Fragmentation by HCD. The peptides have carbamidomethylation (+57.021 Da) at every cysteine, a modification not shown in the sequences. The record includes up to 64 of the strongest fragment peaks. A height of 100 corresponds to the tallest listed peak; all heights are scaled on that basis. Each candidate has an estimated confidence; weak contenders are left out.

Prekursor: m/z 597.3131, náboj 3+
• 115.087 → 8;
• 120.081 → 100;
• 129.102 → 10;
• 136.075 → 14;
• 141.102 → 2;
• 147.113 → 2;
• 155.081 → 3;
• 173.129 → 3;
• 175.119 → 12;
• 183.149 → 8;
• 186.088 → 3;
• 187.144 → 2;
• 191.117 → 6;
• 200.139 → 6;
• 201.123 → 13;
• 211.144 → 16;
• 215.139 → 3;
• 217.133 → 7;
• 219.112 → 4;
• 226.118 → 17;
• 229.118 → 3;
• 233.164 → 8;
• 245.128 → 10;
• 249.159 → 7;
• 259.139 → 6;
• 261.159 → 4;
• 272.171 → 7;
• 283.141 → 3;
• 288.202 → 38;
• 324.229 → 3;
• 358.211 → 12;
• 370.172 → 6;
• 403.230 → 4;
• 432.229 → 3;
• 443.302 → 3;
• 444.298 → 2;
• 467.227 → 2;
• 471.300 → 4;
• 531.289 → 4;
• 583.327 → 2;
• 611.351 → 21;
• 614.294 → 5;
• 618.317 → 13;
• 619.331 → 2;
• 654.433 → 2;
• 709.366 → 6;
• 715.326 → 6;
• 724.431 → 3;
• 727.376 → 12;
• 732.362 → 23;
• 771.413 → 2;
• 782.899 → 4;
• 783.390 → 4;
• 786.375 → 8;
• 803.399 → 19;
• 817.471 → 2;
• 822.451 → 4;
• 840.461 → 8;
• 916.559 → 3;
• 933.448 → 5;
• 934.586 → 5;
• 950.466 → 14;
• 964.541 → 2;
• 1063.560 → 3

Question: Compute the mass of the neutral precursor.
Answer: With 1.00728 as the proton mass, (m/z − 1.00728) × 3 = 1788.917 Da.

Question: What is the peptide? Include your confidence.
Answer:
  SGPQPFLLFANSQDIR [0.99]

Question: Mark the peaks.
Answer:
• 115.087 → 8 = ?;
• 120.081 → 100 = immonium F;
• 129.102 → 10 = ?;
• 136.075 → 14 = ?;
• 141.102 → 2 = ?;
• 147.113 → 2 = ?;
• 155.081 → 3 = internal GP;
• 173.129 → 3 = ?;
• 175.119 → 12 = y1;
• 183.149 → 8 = ?;
• 186.088 → 3 = internal AN;
• 187.144 → 2 = ?;
• 191.117 → 6 = internal FA-CO;
• 200.139 → 6 = ?;
• 201.123 → 13 = internal DI-CO;
• 211.144 → 16 = ?;
• 215.139 → 3 = ?;
• 217.133 → 7 = internal PF-CO;
• 219.112 → 4 = internal FA;
• 226.118 → 17 = internal PQ;
• 229.118 → 3 = internal DI;
• 233.164 → 8 = internal FL-CO;
• 245.128 → 10 = internal PF;
• 249.159 → 7 = ?;
• 259.139 → 6 = ?;
• 261.159 → 4 = internal FL;
• 272.171 → 7 = ?;
• 283.141 → 3 = internal GPQ;
• 288.202 → 38 = y2;
• 324.229 → 3 = ?;
• 358.211 → 12 = internal PFL;
• 370.172 → 6 = b4;
• 403.230 → 4 = y3;
• 432.229 → 3 = ?;
• 443.302 → 3 = ?;
• 444.298 → 2 = ?;
• 467.227 → 2 = b5;
• 471.300 → 4 = internal PFLL;
• 531.289 → 4 = y4;
• 583.327 → 2 = internal PQPFL;
• 611.351 → 21 = ?;
• 614.294 → 5 = b6;
• 618.317 → 13 = y5;
• 619.331 → 2 = ?;
• 654.433 → 2 = ?;
• 709.366 → 6 = b7-H2O;
• 715.326 → 6 = ?;
• 724.431 → 3 = ?;
• 727.376 → 12 = b7;
• 732.362 → 23 = y6;
• 771.413 → 2 = ?;
• 782.899 → 4 = ?;
• 783.390 → 4 = ?;
• 786.375 → 8 = y7-NH3;
• 803.399 → 19 = y7;
• 817.471 → 2 = ?;
• 822.451 → 4 = b8-H2O;
• 840.461 → 8 = b8;
• 916.559 → 3 = ?;
• 933.448 → 5 = y8-NH3;
• 934.586 → 5 = ?;
• 950.466 → 14 = y8;
• 964.541 → 2 = ?;
• 1063.560 → 3 = y9